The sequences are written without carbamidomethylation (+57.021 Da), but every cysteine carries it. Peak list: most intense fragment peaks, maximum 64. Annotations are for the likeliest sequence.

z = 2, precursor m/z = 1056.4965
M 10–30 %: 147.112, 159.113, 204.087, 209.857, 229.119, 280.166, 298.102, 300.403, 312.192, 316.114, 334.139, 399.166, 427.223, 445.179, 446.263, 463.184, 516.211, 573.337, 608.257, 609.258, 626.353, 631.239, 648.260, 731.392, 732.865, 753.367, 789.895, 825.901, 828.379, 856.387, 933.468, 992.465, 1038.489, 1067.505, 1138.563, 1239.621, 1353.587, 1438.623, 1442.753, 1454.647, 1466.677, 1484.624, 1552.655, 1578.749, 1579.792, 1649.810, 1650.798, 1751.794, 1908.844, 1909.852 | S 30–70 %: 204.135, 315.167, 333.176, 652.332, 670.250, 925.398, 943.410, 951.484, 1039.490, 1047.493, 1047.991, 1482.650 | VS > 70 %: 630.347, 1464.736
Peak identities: -
Candidates, best first: not identified

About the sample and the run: Sample conditions: organism: Leucoraja erinacea (little skate); material: ampullae of Lorenzini hydrogel; extract: tryptic digest, MCX solid phase extraction. The proteins had been digested by trypsin. Fragmented by HCD.